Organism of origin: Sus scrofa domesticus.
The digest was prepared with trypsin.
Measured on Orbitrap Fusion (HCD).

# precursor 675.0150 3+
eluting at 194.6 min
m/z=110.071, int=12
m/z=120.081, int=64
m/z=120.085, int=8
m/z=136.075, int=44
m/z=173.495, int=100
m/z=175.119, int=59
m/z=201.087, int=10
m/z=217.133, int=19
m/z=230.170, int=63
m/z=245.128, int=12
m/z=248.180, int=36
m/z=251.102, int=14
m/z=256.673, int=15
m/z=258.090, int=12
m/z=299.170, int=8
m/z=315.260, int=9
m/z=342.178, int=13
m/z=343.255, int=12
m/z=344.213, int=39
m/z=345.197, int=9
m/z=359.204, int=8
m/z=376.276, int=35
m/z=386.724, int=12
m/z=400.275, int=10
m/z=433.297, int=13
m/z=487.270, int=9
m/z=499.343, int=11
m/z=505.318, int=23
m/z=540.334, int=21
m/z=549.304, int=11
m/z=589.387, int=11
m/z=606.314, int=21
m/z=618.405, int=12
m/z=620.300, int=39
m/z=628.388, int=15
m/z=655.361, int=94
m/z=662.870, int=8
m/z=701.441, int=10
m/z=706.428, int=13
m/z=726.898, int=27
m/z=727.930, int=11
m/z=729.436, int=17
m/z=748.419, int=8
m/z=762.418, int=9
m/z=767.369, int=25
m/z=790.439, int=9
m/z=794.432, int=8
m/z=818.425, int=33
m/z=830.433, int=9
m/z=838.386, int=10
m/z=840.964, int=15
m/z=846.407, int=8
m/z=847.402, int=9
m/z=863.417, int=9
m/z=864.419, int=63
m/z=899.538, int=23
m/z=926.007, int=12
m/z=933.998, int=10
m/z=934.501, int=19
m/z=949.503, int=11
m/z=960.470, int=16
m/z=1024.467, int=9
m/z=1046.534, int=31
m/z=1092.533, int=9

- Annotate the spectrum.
  m/z 175.119: y1
m/z 359.204: y3
m/z 620.300: y6
m/z 767.369: y7
m/z 864.419: y8
m/z 1092.533: y10
m/z 344.213: b1
m/z 540.334: b3
m/z 655.361: b4
m/z 818.425: b5
m/z 1046.534: b7
m/z 245.128: y2-NH3
m/z 342.178: y3-NH3
m/z 846.407: y8-H2O
m/z 847.402: y8-NH3
m/z 960.470: y9-NH3
m/z 120.081: imm F
m/z 136.075: imm Y
m/z 230.170: tag ion

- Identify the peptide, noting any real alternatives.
  #1 [TMT6plex]-NPVDYIDLPFSSSPSR (confident, 99%)

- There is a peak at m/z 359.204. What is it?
  That's y3 at m/z 359.204, in other words the last 3 residues (PSR), charge 1+.

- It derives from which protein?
  Sorbin and SH3 domain containing 1 (SORBS1, A0A8D0SML5), residues 1411 to 1426 (not unique: other genes encoding it, 33).